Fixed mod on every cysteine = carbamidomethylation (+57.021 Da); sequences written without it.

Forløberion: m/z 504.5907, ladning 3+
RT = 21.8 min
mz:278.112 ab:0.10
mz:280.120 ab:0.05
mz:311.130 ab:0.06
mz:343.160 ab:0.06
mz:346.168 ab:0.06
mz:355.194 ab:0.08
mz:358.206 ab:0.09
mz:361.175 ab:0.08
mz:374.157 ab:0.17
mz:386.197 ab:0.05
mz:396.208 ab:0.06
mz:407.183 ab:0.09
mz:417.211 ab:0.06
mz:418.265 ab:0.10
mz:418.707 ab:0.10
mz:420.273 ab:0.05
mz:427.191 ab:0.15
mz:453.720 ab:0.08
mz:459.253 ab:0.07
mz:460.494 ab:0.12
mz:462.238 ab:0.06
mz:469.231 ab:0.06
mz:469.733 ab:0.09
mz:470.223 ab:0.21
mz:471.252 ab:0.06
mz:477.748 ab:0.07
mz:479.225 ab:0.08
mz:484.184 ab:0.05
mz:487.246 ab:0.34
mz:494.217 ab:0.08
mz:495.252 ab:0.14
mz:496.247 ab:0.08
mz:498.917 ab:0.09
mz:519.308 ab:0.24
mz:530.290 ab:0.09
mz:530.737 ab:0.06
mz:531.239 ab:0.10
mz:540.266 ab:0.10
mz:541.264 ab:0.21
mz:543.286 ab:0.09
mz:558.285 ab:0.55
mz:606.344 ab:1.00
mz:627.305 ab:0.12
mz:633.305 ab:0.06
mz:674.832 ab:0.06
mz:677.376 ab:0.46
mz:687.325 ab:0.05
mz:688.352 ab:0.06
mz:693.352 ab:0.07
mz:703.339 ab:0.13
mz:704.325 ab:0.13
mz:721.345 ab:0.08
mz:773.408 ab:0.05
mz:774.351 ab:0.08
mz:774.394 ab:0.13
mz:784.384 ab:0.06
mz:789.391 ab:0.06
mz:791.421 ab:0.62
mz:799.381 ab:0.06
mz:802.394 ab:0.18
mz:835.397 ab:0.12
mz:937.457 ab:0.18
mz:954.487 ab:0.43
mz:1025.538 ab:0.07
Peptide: TSANIAYNASTATVK
Confidence: firm, 99%
Mods: none | Chemical formula: C64H106N18O24 | Monoisotopic mass: 1510.7627 Da | Precursor error: -8.2 ppm | Bond coverage: 7 of 14 | Protein match: Major capsid protein (14, Q9B0A7) | Order taken from the database: T1-I5, A12-K15
Assigned peaks: y4 (418.265) | y5 (519.308) | y6 (606.344) | y7 (677.376) | y8 (791.421) | y9 (954.487) | y9 2+ (477.748) | y10 (1025.538) | b5 (487.246) | b6 (558.285) | b7 (721.345) | b8 (835.397) | y8-H2O (773.408) | y8-NH3 (774.394) | y9-NH3 (937.457) | y9-NH3 2+ (469.231) | b5-NH3 (470.223) | b6-NH3 (541.264) | b7-H2O (703.339) | b7-NH3 (704.325) | a5 (459.253) | a6 (530.290) | a7 (693.352) | parent-NH3 3+ (498.917) | YN internal (278.112)

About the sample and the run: The sample is from Mycobacterium phage Bxb1. Sample details: material: purified phage particles; extract: SDS lysate, S-trap tryptic digest. The digest was prepared with trypsin. The measurements were made on timsTOF Pro 2.